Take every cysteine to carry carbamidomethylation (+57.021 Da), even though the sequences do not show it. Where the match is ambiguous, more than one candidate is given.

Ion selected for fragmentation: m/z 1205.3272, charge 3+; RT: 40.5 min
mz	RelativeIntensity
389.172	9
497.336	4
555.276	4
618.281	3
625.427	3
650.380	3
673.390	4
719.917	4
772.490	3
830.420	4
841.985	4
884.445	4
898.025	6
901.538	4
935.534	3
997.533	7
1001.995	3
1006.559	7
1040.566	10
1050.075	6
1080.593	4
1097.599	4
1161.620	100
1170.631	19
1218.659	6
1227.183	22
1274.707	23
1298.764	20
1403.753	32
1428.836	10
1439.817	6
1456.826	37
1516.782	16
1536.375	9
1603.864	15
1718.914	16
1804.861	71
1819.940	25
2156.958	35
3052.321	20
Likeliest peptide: RVQIKFEQGVIGTPQLTDSIEIPEYVEVLGQK 90%
Mods: none
Elemental formula: C163H265N41O51
Theoretical neutral mass: 3612.9403 Da
Mass error: +5.4 ppm
Explained intensity: 65%
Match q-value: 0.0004
Peak labels: y6+ at 673.39; y8+ at 935.53; y10+ at 1161.62; y11+ at 1274.71; y12+ at 1403.75; y14+ at 1603.86; y15+ at 1718.91; y16+ at 1819.94; b5+ at 625.43; b6+ at 772.49; b7+ at 901.54; b11+ at 1298.76; b13+ at 1456.83; b16++ at 898.03; b21++ at 1170.63; b22++ at 1227.18; b13-NH3+ at 1439.82; b13-H2O++ at 719.92; b18-NH3++ at 997.53; b19-H2O++ at 1040.57; b20-NH3++ at 1097.60; b22-NH3++ at 1218.66; a13+ at 1428.84; int PEYVE at 618.28

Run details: The sample material stems from Arabidopsis thaliana. Conditions of this sample: strain: Col-0; time: 2.5 weeks growth; medium: soil, 16 hour photoperiod. Protein digestion was performed with trypsin. The measurements were made on Q Exactive.